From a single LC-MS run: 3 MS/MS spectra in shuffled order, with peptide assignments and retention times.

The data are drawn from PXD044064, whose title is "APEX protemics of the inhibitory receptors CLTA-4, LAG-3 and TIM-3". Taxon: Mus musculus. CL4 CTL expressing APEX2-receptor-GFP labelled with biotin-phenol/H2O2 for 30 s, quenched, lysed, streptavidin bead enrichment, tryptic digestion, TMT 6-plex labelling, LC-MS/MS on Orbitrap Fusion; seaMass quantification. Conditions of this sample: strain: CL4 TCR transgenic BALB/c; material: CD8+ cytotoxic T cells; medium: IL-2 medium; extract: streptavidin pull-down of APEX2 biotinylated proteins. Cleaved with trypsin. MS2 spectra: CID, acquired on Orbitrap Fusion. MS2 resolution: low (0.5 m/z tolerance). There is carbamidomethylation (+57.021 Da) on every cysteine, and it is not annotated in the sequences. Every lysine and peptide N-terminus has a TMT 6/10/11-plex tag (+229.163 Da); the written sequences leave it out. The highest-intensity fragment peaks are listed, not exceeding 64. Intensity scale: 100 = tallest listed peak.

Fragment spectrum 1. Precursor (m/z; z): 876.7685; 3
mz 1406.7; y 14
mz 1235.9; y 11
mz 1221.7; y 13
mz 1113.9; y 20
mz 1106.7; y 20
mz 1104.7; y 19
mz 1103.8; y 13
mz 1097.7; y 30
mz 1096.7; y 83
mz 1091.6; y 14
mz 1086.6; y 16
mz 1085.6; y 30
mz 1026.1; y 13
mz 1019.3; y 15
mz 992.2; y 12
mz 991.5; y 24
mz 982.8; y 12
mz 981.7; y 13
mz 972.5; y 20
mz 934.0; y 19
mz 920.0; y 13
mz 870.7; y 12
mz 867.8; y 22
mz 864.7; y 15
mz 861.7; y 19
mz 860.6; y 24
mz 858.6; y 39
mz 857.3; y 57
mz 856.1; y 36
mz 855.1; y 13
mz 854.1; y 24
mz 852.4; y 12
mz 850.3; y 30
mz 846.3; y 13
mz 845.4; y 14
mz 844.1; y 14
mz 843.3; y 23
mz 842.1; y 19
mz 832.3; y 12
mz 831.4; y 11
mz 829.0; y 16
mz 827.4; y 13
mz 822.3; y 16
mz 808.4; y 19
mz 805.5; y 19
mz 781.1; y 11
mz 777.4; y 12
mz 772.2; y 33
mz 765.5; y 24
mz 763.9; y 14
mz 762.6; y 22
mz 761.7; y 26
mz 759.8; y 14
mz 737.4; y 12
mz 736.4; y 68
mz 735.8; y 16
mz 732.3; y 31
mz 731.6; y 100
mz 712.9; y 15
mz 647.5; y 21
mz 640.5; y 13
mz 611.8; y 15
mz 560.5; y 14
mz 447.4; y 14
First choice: TFSYDEIHGQDSGAEDSIAK - 0.99
Assignments:
mz 1406.7; y 14; assignment y12
mz 1235.9; y 11; assignment unassigned
mz 1221.7; y 13; assignment y10
mz 1113.9; y 20; assignment unassigned
mz 1106.7; y 20; assignment y9
mz 1104.7; y 19; assignment unassigned
mz 1103.8; y 13; assignment unassigned
mz 1097.7; y 30; assignment unassigned
mz 1096.7; y 83; assignment unassigned
mz 1091.6; y 14; assignment b18 2+
mz 1086.6; y 16; assignment b7 13C
mz 1085.6; y 30; assignment b7
mz 1026.1; y 13; assignment b17-H2O 2+
mz 1019.3; y 15; assignment unassigned
mz 992.2; y 12; assignment unassigned
mz 991.5; y 24; assignment b16 2+
mz 982.8; y 12; assignment unassigned
mz 981.7; y 13; assignment unassigned
mz 972.5; y 20; assignment b6
mz 934.0; y 19; assignment b15 2+
mz 920.0; y 13; assignment unassigned
mz 870.7; y 12; assignment unassigned
mz 867.8; y 22; assignment unassigned
mz 864.7; y 15; assignment unassigned
mz 861.7; y 19; assignment unassigned
mz 860.6; y 24; assignment b14-H2O 2+
mz 858.6; y 39; assignment unassigned
mz 857.3; y 57; assignment unassigned
mz 856.1; y 36; assignment unassigned
mz 855.1; y 13; assignment unassigned
mz 854.1; y 24; assignment unassigned
mz 852.4; y 12; assignment unassigned
mz 850.3; y 30; assignment unassigned
mz 846.3; y 13; assignment unassigned
mz 845.4; y 14; assignment unassigned
mz 844.1; y 14; assignment unassigned
mz 843.3; y 23; assignment unassigned
mz 842.1; y 19; assignment unassigned
mz 832.3; y 12; assignment unassigned
mz 831.4; y 11; assignment unassigned
mz 829.0; y 16; assignment y14 2+
mz 827.4; y 13; assignment unassigned
mz 822.3; y 16; assignment unassigned
mz 808.4; y 19; assignment unassigned
mz 805.5; y 19; assignment b12 2+
mz 781.1; y 11; assignment unassigned
mz 777.4; y 12; assignment unassigned
mz 772.2; y 33; assignment y13 2+
mz 765.5; y 24; assignment unassigned
mz 763.9; y 14; assignment unassigned
mz 762.6; y 22; assignment unassigned
mz 761.7; y 26; assignment unassigned
mz 759.8; y 14; assignment unassigned
mz 737.4; y 12; assignment unassigned
mz 736.4; y 68; assignment unassigned
mz 735.8; y 16; assignment unassigned
mz 732.3; y 31; assignment unassigned
mz 731.6; y 100; assignment unassigned
mz 712.9; y 15; assignment unassigned
mz 647.5; y 21; assignment y4
mz 640.5; y 13; assignment b9 2+
mz 611.8; y 15; assignment b8 2+ or y10 2+
mz 560.5; y 14; assignment y3
mz 447.4; y 14; assignment y2
RT (min): 73.0

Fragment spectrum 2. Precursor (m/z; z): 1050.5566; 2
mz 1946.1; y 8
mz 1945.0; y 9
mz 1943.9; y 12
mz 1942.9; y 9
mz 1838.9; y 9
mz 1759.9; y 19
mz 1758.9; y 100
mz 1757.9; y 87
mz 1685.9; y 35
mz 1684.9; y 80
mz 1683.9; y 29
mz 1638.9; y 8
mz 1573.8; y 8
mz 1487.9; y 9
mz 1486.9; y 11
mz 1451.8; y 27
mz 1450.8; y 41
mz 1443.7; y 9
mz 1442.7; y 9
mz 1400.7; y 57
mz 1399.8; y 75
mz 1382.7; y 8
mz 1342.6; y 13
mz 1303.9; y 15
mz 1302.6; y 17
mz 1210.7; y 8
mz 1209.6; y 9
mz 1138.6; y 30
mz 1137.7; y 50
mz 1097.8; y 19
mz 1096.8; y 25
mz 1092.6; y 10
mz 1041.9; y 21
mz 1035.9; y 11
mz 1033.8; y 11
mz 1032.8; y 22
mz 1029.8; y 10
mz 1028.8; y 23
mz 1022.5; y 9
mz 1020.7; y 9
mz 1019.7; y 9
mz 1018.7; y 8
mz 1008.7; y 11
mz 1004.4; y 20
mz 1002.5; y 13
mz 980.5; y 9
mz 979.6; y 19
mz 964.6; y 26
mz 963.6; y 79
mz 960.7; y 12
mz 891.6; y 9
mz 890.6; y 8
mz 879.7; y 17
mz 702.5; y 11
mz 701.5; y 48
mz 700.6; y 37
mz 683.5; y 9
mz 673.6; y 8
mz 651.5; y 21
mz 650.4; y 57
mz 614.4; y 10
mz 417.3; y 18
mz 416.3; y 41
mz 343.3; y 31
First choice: LPSSSPPLEPTDTSVTSR - 0.99
Assignments:
mz 1946.1; y 8; assignment unassigned
mz 1945.0; y 9; assignment unassigned
mz 1943.9; y 12; assignment unassigned
mz 1942.9; y 9; assignment unassigned
mz 1838.9; y 9; assignment b16
mz 1759.9; y 19; assignment unassigned
mz 1758.9; y 100; assignment y17 13C
mz 1757.9; y 87; assignment y17
mz 1685.9; y 35; assignment unassigned
mz 1684.9; y 80; assignment unassigned
mz 1683.9; y 29; assignment unassigned
mz 1638.9; y 8; assignment b14
mz 1573.8; y 8; assignment y15
mz 1487.9; y 9; assignment y14 13C
mz 1486.9; y 11; assignment y14
mz 1451.8; y 27; assignment b12 13C
mz 1450.8; y 41; assignment b12
mz 1443.7; y 9; assignment unassigned
mz 1442.7; y 9; assignment unassigned
mz 1400.7; y 57; assignment y13 13C
mz 1399.8; y 75; assignment y13
mz 1382.7; y 8; assignment y13-NH3
mz 1342.6; y 13; assignment unassigned
mz 1303.9; y 15; assignment unassigned
mz 1302.6; y 17; assignment y12
mz 1210.7; y 8; assignment unassigned
mz 1209.6; y 9; assignment unassigned
mz 1138.6; y 30; assignment b9 13C
mz 1137.7; y 50; assignment b9
mz 1097.8; y 19; assignment unassigned
mz 1096.8; y 25; assignment unassigned
mz 1092.6; y 10; assignment y10
mz 1041.9; y 21; assignment p-H2O 2+
mz 1035.9; y 11; assignment unassigned
mz 1033.8; y 11; assignment unassigned
mz 1032.8; y 22; assignment unassigned
mz 1029.8; y 10; assignment unassigned
mz 1028.8; y 23; assignment unassigned
mz 1022.5; y 9; assignment unassigned
mz 1020.7; y 9; assignment unassigned
mz 1019.7; y 9; assignment unassigned
mz 1018.7; y 8; assignment unassigned
mz 1008.7; y 11; assignment b8
mz 1004.4; y 20; assignment unassigned
mz 1002.5; y 13; assignment unassigned
mz 980.5; y 9; assignment unassigned
mz 979.6; y 19; assignment unassigned
mz 964.6; y 26; assignment y9 13C
mz 963.6; y 79; assignment y9
mz 960.7; y 12; assignment unassigned
mz 891.6; y 9; assignment unassigned
mz 890.6; y 8; assignment unassigned
mz 879.7; y 17; assignment y17 2+
mz 702.5; y 11; assignment b5 13C
mz 701.5; y 48; assignment b5
mz 700.6; y 37; assignment y13 2+
mz 683.5; y 9; assignment b5-H2O
mz 673.6; y 8; assignment a5
mz 651.5; y 21; assignment y6 13C
mz 650.4; y 57; assignment y6
mz 614.4; y 10; assignment b4
mz 417.3; y 18; assignment unassigned
mz 416.3; y 41; assignment unassigned
mz 343.3; y 31; assignment b1
RT (min): 71.0

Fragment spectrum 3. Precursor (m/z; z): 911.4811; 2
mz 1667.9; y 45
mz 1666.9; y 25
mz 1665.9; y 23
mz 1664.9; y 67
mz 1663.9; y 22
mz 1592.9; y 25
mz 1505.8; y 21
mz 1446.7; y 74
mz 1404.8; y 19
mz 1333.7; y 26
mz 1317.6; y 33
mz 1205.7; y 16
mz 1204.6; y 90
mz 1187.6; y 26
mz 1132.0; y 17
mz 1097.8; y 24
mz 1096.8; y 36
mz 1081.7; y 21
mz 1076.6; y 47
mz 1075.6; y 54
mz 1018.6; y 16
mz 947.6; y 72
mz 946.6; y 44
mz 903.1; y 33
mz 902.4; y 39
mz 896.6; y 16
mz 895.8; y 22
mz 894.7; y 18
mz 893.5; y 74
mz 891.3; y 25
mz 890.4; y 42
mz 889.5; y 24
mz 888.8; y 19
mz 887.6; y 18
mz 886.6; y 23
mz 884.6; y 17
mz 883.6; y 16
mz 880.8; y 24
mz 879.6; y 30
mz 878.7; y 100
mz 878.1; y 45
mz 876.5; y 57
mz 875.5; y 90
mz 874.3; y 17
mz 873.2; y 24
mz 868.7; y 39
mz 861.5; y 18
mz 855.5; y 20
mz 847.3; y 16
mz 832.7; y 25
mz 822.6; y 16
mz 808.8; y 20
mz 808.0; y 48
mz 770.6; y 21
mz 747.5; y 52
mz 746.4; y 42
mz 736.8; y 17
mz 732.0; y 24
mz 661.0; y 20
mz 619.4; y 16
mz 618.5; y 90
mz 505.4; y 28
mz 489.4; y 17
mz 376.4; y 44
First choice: STAEQEAEELEK - 0.99
Assignments:
mz 1667.9; y 45; assignment unassigned
mz 1666.9; y 25; assignment unassigned
mz 1665.9; y 23; assignment unassigned
mz 1664.9; y 67; assignment unassigned
mz 1663.9; y 22; assignment unassigned
mz 1592.9; y 25; assignment unassigned
mz 1505.8; y 21; assignment y11
mz 1446.7; y 74; assignment b11
mz 1404.8; y 19; assignment y10
mz 1333.7; y 26; assignment y9
mz 1317.6; y 33; assignment b10
mz 1205.7; y 16; assignment unassigned
mz 1204.6; y 90; assignment y8 or b9
mz 1187.6; y 26; assignment b9-NH3 or y8-NH3
mz 1132.0; y 17; assignment unassigned
mz 1097.8; y 24; assignment unassigned
mz 1096.8; y 36; assignment unassigned
mz 1081.7; y 21; assignment unassigned
mz 1076.6; y 47; assignment y7
mz 1075.6; y 54; assignment b8
mz 1018.6; y 16; assignment unassigned
mz 947.6; y 72; assignment y6
mz 946.6; y 44; assignment b7
mz 903.1; y 33; assignment unassigned
mz 902.4; y 39; assignment p-H2O 2+
mz 896.6; y 16; assignment unassigned
mz 895.8; y 22; assignment unassigned
mz 894.7; y 18; assignment unassigned
mz 893.5; y 74; assignment unassigned
mz 891.3; y 25; assignment unassigned
mz 890.4; y 42; assignment unassigned
mz 889.5; y 24; assignment unassigned
mz 888.8; y 19; assignment unassigned
mz 887.6; y 18; assignment unassigned
mz 886.6; y 23; assignment unassigned
mz 884.6; y 17; assignment unassigned
mz 883.6; y 16; assignment unassigned
mz 880.8; y 24; assignment unassigned
mz 879.6; y 30; assignment unassigned
mz 878.7; y 100; assignment unassigned
mz 878.1; y 45; assignment unassigned
mz 876.5; y 57; assignment y5
mz 875.5; y 90; assignment b6
mz 874.3; y 17; assignment unassigned
mz 873.2; y 24; assignment unassigned
mz 868.7; y 39; assignment unassigned
mz 861.5; y 18; assignment unassigned
mz 855.5; y 20; assignment unassigned
mz 847.3; y 16; assignment unassigned
mz 832.7; y 25; assignment unassigned
mz 822.6; y 16; assignment unassigned
mz 808.8; y 20; assignment unassigned
mz 808.0; y 48; assignment unassigned
mz 770.6; y 21; assignment unassigned
mz 747.5; y 52; assignment y4
mz 746.4; y 42; assignment b5
mz 736.8; y 17; assignment unassigned
mz 732.0; y 24; assignment unassigned
mz 661.0; y 20; assignment unassigned
mz 619.4; y 16; assignment y3 13C
mz 618.5; y 90; assignment y3
mz 505.4; y 28; assignment y2
mz 489.4; y 17; assignment b3
mz 376.4; y 44; assignment y1
RT (min): 59.2